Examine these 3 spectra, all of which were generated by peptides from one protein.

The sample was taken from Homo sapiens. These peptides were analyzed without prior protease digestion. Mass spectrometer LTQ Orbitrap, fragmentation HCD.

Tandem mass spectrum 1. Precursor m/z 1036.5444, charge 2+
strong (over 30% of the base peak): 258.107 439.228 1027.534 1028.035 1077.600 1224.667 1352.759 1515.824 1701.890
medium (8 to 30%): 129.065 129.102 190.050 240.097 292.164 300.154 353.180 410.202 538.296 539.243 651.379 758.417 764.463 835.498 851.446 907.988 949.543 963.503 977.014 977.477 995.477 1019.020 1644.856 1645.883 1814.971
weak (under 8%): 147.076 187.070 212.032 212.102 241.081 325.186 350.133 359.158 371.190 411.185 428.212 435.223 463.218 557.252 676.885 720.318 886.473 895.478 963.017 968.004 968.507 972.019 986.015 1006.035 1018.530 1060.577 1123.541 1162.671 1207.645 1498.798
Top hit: EQLGEYKFQNALLVRYT (very strong, 99%)
Ion assignments:
y10 1224.667
parent-NH3++ 1028.035
y11 1352.759
y9 1077.600
parent-H2O++ 1027.534
b2 258.107
y12 1515.824
y3 439.228
y14 1701.890
y8 949.543
y5 651.379
b2-H2O 240.097
y15++ 907.988
b3-H2O 353.180
y4 538.296
y6 764.463
y7 835.498
int. LGE 300.154
y15 1814.971
b4-H2O 410.202
y12++ 758.417
b8-H2O 977.477
y14++ 851.446
y16-NH3++ 963.503
b8 995.477
int. YK 292.164
y13 1644.856
y13 M+1 1645.883
b5-H2O 539.243
b16++ 977.014
y11++ 676.885
b15++ 895.478
b5 557.252
b3 371.190
y16-H2O++ 963.017
y9-NH3 1060.577
b2-NH3 241.081
int. LGEY 463.218
y16++ 972.019
b9 1123.541
b15-H2O++ 886.473
b16-H2O++ M+1 968.507
y10-NH3 1207.645
b6 720.318
int. GE 187.070
b4 428.212
y12-NH3 1498.798
b16-H2O++ 968.004
int. GEY 350.133
b4-NH3 411.185

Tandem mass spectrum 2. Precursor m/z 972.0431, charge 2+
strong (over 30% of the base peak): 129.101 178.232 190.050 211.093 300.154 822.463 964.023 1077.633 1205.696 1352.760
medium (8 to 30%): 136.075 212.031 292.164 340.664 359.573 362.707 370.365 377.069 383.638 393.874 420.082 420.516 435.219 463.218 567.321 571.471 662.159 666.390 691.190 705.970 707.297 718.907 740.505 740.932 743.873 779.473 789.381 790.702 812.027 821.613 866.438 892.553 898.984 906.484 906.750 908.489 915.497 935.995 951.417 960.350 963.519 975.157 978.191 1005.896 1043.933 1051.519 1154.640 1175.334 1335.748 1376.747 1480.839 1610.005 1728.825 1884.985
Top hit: LGEYKFQNALLVRYTK (very strong, 99%)
Ion assignments:
y11 1352.760
y10 1205.696
b3 300.154
y9 1077.633
y13++ 822.463
parent-NH3++ M+1 964.023
y1-H2O 129.101
y4 567.321
y7 892.553
y6 779.473
y12++ 740.932
parent-NH3++ 963.519
int. YK 292.164
y12 1480.839
y5 666.390
y15++ 915.497
a4 435.219
y11-NH3 1335.748
b12 1376.747
b7 866.438
b4 463.218
b9 1051.519
y15-H2O++ 906.484
imm. Y 136.075
b15++ 898.984

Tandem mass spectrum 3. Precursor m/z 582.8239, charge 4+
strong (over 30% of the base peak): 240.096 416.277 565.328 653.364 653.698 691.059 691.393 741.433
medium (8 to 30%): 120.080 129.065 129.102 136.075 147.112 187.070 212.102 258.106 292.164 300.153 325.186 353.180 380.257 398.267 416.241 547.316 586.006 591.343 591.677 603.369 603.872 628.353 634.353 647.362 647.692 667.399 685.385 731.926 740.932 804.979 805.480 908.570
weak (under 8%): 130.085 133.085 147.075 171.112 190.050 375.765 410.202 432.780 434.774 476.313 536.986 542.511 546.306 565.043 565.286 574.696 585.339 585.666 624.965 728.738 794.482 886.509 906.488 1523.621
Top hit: EQLGEYKFQNALLVRYTKK (very strong, 99%)
Ion assignments:
y16+++ M+1 653.698
y16+++ 653.364
y17+++ M+1 691.393
b2-H2O 240.096
y17+++ 691.059
y12++ M+1 741.433
y1-H2O 129.102
y12++ 740.932
y14+++ M+1 591.677
y14+++ 591.343
b2 258.106
y11++ 667.399
y1 147.112
y13++ M+1 805.480
y10++ M+1 603.872
imm. Y 136.075
y10++ 603.369
b3-H2O 353.180
imm. F 120.080
y13++ 804.979
int. LGE 300.153
y12-H2O++ 731.926
y15+++ 634.353
y1-NH3 130.085
y14++ 886.509
b4-H2O 410.202
y13+++ 536.986
y6 794.482

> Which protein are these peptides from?
Albumin (ALB, P02768).

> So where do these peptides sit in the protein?
EQLGEYKFQNALLVRYT (420-436), EQLGEYKFQNALLVRYTKK (420-438), LGEYKFQNALLVRYTK (422-437).

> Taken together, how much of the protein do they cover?
19 of the 609 residues, or 3%.